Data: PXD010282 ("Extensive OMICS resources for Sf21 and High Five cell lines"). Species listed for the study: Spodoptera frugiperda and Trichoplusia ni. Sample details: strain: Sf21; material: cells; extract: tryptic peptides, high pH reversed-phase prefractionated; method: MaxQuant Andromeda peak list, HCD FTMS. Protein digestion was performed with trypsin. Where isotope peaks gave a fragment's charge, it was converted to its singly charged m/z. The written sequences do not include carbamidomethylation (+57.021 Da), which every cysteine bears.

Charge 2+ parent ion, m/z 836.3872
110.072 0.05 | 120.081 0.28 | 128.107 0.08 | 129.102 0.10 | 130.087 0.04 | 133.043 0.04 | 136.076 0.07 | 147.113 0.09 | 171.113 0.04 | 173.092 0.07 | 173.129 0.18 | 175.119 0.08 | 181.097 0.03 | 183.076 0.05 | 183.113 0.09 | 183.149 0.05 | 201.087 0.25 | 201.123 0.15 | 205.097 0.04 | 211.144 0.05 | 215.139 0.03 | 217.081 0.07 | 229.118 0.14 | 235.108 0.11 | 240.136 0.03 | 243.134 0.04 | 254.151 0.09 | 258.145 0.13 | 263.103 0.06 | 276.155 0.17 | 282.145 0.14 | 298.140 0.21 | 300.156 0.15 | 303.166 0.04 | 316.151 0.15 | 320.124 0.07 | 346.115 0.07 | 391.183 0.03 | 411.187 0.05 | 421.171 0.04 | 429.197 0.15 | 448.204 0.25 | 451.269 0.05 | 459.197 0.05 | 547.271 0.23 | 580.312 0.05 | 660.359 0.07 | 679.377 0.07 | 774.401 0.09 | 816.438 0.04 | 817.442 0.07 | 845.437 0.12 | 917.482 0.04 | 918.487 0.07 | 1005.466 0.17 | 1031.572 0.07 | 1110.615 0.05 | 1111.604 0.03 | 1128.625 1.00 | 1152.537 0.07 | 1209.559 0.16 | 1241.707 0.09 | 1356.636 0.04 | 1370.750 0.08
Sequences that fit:
* VTDFGFCANIVGDEK, very strong, 99%
Molecular formula: C73H110N18O25S; Error: -0.7 ppm; Matched intensity: 49%; Bonds covered: 13 of 14; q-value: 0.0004; Protein's organism: Spodoptera frugiperda; Precursor neutral mass: 1670.760 Da; Stretches of unproven order: V1-T2
Peak assignments: Imm-F at 120.081, y(1)-H2O at 129.102, y(1)-NH3 at 130.087, Imm-C(cam) at 133.043, y(1) at 147.113, a(2) at 173.129, b(2)-H2O at 183.113, b(2) at 201.123, internal FG at 205.097, internal TD at 217.081, internal DF-CO at 235.108, y(2)-H2O at 258.145, internal DF at 263.103, y(2) at 276.155, b(3)-H2O at 298.140, b(3) at 316.151, internal DFG at 320.124, internal CAN at 346.115, y(3) at 391.183, internal TDFG at 421.171, y(4) at 448.204, y(5) at 547.271, y(6) at 660.359, y(7) at 774.401, y(8) at 845.437, y(9) at 1005.466, y(10) at 1152.537, y(11) at 1209.559, y(12) at 1356.636